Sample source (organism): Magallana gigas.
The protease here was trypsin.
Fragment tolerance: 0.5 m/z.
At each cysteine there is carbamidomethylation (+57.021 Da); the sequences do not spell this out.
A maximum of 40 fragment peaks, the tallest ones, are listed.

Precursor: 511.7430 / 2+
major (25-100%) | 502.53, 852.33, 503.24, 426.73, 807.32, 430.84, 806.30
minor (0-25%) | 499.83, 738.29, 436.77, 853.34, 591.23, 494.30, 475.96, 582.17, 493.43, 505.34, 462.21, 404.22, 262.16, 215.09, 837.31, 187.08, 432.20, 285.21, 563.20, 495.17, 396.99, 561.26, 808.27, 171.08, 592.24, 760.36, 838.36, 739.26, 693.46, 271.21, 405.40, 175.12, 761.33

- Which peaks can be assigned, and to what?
    262.16 y(2)
  462.21 y(4)
  591.23 y(5)
  738.29 y(6)
  852.33 y(7)
  426.73 y(7)++
  171.08 b(2)
  285.21 b(3)
  432.20 b(4)
  561.26 b(5)
  761.33 b(7)
  404.22 a(4)
  502.53 prec-H2O++
  592.24 y(5) isotope
  739.26 y(6) isotope
  853.34 y(7) isotope

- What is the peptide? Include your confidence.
  GINFEAEDK [0.99]

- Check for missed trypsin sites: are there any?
  No missed cleavages.

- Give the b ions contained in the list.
  b2, b3, b4, b5 and b7.

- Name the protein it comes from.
  Ion transport domain-containing protein (A0A8W8JLH0), residues 241 to 249 (shared; other genes: 1).